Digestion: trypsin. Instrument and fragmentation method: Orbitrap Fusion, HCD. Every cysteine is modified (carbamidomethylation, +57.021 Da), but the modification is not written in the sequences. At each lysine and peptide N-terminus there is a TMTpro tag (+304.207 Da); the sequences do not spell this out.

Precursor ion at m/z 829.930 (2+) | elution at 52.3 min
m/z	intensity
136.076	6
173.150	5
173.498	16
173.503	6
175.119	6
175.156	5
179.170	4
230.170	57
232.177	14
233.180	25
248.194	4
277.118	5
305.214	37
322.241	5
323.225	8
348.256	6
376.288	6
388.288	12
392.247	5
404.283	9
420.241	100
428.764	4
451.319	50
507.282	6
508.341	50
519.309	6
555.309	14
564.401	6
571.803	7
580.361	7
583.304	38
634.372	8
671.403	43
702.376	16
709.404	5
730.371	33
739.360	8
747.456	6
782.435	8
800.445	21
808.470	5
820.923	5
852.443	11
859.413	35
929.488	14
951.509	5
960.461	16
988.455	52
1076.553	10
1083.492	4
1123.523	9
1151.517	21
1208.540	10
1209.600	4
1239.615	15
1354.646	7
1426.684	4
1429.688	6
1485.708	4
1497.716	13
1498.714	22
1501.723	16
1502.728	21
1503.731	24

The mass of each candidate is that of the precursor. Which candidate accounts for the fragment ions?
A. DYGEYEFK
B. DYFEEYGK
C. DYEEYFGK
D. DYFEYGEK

(B)
The b and y ion matches total 6 for A, 14 for B, 8 for C and 11 for D.

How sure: very strong, 99%
Identified fragments:
b(1) 420.241
b(5) 988.455
y(1) 451.319
y(2) 508.341
y(3) 671.403
b(2) 583.304
intact tag 305.214
b(4) 859.413
b(3) 730.371
y(4) 800.445
b(6) 1151.517
a(5) 960.461
a(3) 702.376
y(7) 1239.615
y(5) 929.488
a(2) 555.309
y(6) 1076.553
b(7) 1208.540
a(6) 1123.523
y(4)-18 782.435
imm. Y 136.076
a(1) 392.247
internal FE 277.118
parent-18^2+ 820.923